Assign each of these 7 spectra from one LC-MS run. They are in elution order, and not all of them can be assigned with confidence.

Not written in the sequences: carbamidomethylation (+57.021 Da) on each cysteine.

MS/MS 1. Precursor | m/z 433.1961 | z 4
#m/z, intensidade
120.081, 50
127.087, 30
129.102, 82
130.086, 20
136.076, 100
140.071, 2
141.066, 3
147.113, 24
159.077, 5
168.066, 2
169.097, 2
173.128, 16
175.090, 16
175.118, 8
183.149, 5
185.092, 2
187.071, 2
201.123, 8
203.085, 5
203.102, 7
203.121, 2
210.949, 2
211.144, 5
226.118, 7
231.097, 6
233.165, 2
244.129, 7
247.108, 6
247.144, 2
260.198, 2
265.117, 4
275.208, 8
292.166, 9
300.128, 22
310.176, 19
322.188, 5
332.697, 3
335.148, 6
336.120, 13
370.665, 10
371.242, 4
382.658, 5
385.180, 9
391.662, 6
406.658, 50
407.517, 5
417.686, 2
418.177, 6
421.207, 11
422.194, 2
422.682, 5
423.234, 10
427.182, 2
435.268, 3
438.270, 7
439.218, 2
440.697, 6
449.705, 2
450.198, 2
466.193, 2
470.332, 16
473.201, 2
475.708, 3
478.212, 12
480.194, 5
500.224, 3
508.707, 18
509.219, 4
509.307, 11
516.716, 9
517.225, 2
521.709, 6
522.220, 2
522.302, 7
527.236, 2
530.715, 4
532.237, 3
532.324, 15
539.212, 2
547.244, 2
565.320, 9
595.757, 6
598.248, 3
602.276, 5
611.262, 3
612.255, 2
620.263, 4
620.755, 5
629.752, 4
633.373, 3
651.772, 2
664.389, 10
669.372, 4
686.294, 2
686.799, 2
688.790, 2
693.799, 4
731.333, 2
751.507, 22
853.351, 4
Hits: {"TELFADGVKEYEYK with a calcium ion in place of two protons (+37.947 Da); the site is not settled": "moderate, 75%"}
Fragment ions: 147.113 y1 | 310.176 y2 | 439.218 y3 | 602.276 y4 | 620.263 y10^2 | 693.799 y11^2 | 231.097 b2 | 500.224 b9^2 | 129.102 y1-H2O | 130.086 y1-NH3 | 292.166 y2-H2O | 421.207 y3-H2O | 422.194 y3-NH3 | 611.262 y10-H2O^2 | 203.102 a2 | 120.081 imm. F | 136.076 imm. Y

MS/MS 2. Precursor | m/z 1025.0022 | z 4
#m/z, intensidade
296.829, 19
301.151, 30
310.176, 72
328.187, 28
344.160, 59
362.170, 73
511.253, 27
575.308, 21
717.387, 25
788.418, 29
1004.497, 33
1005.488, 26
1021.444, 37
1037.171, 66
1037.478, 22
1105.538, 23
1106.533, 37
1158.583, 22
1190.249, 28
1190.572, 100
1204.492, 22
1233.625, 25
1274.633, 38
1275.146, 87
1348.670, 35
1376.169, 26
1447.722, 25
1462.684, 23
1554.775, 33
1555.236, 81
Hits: {"EVVSNPYTVGETASN(+0.98)GEKLQNQTTTVDKTSEAAANNISK": "weak, 40%", "EVVSNPYTVGETASNGEKLQNQTTTVDKTSEAAANNISK isolated at M+1": "very weak, 35%", "EVVSNPYTVGETASNGEKLQN(+0.98)QTTTVDKTSEAAANNISK": "very weak, 5%"}
Fragment ions (best match): 575.308 y5 | 717.387 y7 | 788.418 y8 | 1004.497 y10 | 1105.538 y11 | 1233.625 y12 | 1348.670 y13 | 1447.722 y14 | 1274.633 y24^2 | 1554.775 y30^2 | 1190.249 y34^3 | 328.187 b3 | 310.176 b3-H2O | 511.253 b5-H2O | 301.151 VSN internal | 344.160 PYT-H2O internal | 362.170 PYT internal

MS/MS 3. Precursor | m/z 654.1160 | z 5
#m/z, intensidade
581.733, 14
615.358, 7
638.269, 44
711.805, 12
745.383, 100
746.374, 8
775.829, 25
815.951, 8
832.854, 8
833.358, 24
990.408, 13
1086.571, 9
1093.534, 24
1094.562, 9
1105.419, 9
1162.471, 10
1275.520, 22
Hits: {"MGHSERYEN(+0.98)GLFQNIPGNKDQGLFESAVK": "strong, 85%"}
Formula: C142H216N40O47S
Fragment ions: 1093.534 y10 | 745.383 y14^2 | 990.408 b8 | 1105.419 b9 | 1162.471 b10 | 581.733 b10^2 | 1275.520 b11 | 638.269 b11^2 | 711.805 b12^2 | 775.829 b13^2 | 832.854 b14^2

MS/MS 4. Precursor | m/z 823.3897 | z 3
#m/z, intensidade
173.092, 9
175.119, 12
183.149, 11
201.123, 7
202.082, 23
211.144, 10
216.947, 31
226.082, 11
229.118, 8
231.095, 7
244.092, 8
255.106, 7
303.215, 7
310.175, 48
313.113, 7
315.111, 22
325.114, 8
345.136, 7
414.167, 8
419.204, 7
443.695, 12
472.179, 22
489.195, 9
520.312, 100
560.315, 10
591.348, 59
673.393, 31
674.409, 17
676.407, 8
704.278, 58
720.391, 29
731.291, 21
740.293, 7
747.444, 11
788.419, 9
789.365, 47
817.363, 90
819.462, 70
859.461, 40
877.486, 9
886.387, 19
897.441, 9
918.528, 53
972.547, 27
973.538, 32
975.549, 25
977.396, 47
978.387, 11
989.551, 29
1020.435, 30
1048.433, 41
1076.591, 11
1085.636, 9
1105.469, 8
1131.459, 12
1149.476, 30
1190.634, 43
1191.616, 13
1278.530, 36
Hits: {"RFDN(-17.03)GMICATENSAVVEAPIYK": "moderate, 70%"}
Fragment ions: 310.175 y2 | 520.312 y4 | 591.348 y5 | 720.391 y6 | 819.462 y7 | 918.528 y8 | 989.551 y9 | 1076.591 y10 | 1190.634 y11 | 419.204 b3 | 704.278 b6 | 817.363 b7 | 977.396 b8 | 489.195 b8^2 | 1048.433 b9 | 1149.476 b10 | 1278.530 b11 | 740.293 b13^2 | 972.547 y9-NH3 | 1131.459 b10-H2O | 731.291 b13-H2O^2 | 789.365 a7 | 1020.435 a9 | 173.092 AT internal | 183.149 PI-CO internal | 201.123 VE-CO internal | 202.082 NS internal | 211.144 PI internal | 226.082 EN-H2O internal | 229.118 VE internal | 231.095 TE internal | 244.092 EN internal

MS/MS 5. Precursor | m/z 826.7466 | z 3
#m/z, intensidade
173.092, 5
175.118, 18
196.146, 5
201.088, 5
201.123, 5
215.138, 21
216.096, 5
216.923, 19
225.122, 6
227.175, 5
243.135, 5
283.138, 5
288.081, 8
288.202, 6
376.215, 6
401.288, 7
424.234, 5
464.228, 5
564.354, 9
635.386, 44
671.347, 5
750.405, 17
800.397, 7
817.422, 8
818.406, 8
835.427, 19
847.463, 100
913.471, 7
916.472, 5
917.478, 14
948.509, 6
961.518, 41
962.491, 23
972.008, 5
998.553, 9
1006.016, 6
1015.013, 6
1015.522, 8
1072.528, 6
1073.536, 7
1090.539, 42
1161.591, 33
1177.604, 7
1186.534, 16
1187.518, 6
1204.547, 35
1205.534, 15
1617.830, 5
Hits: {"ELGNKFQ(+0.98)VDGDLAENPDAYIIR": "moderate, 70%", "ELGN(+0.98)KFQVDGDLAENPDAYIIR": "very weak, 25%"}
Localization is not certain.
Fragment ions (best match): 175.118 y1 | 288.202 y2 | 401.288 y3 | 564.354 y4 | 635.386 y5 | 750.405 y6 | 847.463 y7 | 424.234 y7^2 | 961.518 y8 | 1090.539 y9 | 1161.591 y10 | 243.135 b2 | 818.406 b7 | 917.478 b8 | 1204.547 b11 | 1072.528 y9-H2O | 1073.536 y9-NH3 | 225.122 b2-H2O | 671.347 b6-H2O | 800.397 b7-H2O | 1186.534 b11-H2O | 1187.518 b11-NH3 | 215.138 a2 | 173.092 AE-CO internal | 201.088 AE internal | 227.175 II internal | 288.081 DGD internal

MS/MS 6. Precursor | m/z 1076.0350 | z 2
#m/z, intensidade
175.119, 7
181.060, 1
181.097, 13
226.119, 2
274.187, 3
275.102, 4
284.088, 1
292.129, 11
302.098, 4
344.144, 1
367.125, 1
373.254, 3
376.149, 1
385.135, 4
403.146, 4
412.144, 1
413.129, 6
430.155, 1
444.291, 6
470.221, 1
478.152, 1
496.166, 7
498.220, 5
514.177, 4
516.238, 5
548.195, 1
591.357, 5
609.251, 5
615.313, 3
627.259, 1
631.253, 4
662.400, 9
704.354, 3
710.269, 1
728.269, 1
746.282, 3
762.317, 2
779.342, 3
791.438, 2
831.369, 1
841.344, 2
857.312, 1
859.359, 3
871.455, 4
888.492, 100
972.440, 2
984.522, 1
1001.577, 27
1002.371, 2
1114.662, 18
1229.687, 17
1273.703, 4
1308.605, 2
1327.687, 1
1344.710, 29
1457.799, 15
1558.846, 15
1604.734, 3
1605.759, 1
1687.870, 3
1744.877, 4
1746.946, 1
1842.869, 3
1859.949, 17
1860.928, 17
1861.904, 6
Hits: {"YQN(+0.98)GETLDDLLPEAFAVVR": "strong, 95%"}
Formula: C96H147N23O33
Fragment ions: 175.119 y1 | 274.187 y2 | 373.254 y3 | 444.291 y4 | 591.357 y5 | 662.400 y6 | 791.438 y7 | 888.492 y8 | 1001.577 y9 | 1114.662 y10 | 1229.687 y11 | 1344.710 y12 | 1457.799 y13 | 1558.846 y14 | 1687.870 y15 | 1859.949 y17 | 292.129 b2 | 871.455 y8-NH3 | 1327.687 y12-NH3 | 275.102 b2-NH3 | 284.088 N(+0.98)GE-H2O internal | 302.098 N(+0.98)GE internal | 344.144 LDD internal | 403.146 N(+0.98)GET internal | 430.155 QN(+0.98)GE internal | 615.313 PEAFAV internal

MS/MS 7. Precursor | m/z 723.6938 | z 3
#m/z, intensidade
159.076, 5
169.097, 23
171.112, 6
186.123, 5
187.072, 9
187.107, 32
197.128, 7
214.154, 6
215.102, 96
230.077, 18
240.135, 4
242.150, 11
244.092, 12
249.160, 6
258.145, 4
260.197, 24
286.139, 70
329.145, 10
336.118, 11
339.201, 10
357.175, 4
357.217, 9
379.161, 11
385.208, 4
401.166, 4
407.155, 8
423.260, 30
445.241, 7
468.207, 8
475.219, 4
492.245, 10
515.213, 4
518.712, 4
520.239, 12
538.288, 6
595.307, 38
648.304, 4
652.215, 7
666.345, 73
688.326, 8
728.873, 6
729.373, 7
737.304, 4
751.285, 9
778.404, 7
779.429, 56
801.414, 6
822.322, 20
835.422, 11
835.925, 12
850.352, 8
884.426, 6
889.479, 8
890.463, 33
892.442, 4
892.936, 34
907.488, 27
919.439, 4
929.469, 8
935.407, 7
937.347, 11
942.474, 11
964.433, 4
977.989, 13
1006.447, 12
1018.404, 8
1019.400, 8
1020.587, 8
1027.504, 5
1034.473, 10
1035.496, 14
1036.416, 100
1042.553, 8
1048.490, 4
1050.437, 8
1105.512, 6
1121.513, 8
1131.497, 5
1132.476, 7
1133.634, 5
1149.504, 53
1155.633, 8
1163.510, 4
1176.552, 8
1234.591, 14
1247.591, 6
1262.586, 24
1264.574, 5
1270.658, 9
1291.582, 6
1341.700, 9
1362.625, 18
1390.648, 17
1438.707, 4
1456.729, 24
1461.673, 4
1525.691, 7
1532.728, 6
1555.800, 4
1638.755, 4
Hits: {"VDAVDNVDADLLQIAGDYLK, carrying a sodium ion in place of a proton (+21.982 Da) at an undetermined site": "strong, 90%"}
Fragment ions: 260.197 y2 | 423.260 y3 | 538.288 y4 | 595.307 y5 | 666.345 y6 | 779.429 y7 | 907.488 y8 | 1270.658 y11 | 1341.700 y12 | 1456.729 y13 | 728.873 y13^2 | 1555.800 y14 | 778.404 y14^2 | 835.422 y15^2 | 892.936 y16^2 | 942.474 y17^2 | 977.989 y18^2 | 1035.496 y19^2 | 215.102 b2 | 286.139 b3 | 385.208 b4 | 1036.416 b10 | 1149.504 b11 | 1262.586 b12 | 1390.648 b13 | 889.479 y8-H2O | 890.463 y8-NH3 | 445.241 y8-H2O^2 | 1438.707 y13-H2O | 884.426 y16-NH3^2 | 1018.404 b10-H2O | 1019.400 b10-NH3 | 1131.497 b11-H2O | 1132.476 b11-NH3 | 187.107 a2 | 258.145 a3 | 1121.513 a11 | 1234.591 a12 | 159.076 DA-CO internal | 171.112 AV internal | 187.072 DA internal | 214.154 LQ-CO internal | 230.077 DN internal | 242.150 LQ internal | 244.092 AGD internal | 329.145 VDN internal | 336.118 GDY internal | 357.175 IAGD internal | 401.166 DAVD internal | 407.155 AGDY internal | 492.245 D(+21.98)LLQ internal | 729.373 y13^2 13C | 835.925 y15^2 13C

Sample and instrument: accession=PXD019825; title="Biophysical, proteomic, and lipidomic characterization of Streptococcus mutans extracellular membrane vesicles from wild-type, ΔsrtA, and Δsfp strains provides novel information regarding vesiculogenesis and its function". Taxonomy: Streptococcus mutans serotype C. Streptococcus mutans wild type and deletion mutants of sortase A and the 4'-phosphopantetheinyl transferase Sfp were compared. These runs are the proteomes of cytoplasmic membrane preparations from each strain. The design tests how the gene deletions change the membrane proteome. Recorded for this sample: material: cytoplasmic membrane; medium: Terleckyj defined medium; genotype: srtA deletion. Cleavage enzyme: trypsin. Measured on Q Exactive HF.